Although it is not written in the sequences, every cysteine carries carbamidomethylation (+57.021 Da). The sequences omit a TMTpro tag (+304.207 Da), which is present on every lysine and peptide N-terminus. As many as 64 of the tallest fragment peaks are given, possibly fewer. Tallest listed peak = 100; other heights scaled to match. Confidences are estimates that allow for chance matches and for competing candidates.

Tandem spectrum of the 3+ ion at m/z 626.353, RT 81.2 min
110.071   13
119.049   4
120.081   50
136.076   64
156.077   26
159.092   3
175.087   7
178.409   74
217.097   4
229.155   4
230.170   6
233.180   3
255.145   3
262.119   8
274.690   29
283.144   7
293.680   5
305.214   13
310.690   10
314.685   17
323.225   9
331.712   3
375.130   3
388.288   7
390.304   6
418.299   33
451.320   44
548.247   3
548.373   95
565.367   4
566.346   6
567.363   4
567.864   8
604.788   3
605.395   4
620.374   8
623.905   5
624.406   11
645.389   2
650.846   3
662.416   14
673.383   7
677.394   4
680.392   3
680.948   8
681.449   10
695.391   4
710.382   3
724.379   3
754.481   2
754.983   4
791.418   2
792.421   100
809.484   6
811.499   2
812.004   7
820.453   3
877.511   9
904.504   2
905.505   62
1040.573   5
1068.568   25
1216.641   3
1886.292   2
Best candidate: LW[+15.9949]GDIYFNPK, highly likely, 90%
Modifications: oxidation on W2
Calculated mass: 1876.0380 Da
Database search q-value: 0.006
Source protein: 116 kDa U5 small nuclear ribonucleoprotein component (EFTUD2, Q15029)
Location: 343-352
Protein's organism: Homo sapiens
Order not shown by the fragments: none
Explained peaks: y1 (451.320) | y2 (548.373) | y2++ (274.690) | y3 (662.416) | y3++ (331.712) | y4 (809.484) | b1 (418.299) | b2 (620.374) | b3 (677.394) | b4 (792.421) | b5 (905.505) | b6 (1068.568) | y3-NH3 (645.389) | a1 (390.304) | a5 (877.511) | a6 (1040.573) | internal FN (262.119) | internal W[+15.9949]GD (375.130) | imm(F) (120.081) | imm(Y) (136.076) | imm(W) (159.092) | whole tag (305.214)

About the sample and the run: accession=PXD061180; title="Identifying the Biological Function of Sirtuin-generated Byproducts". Taxonomy: Homo sapiens. Sample conditions: strain: HCT116; material: cell lysate; extract: soluble fraction after 48-58 °C heat gradient; multiplexed treatments: water control, O-acetyl-ADP-ribose, ADP-ribose, nicotinamide, NAD, AMP (1 mM each). Proteolytic enzyme: trypsin. Spectra from Orbitrap Fusion Lumos, fragmentation method HCD.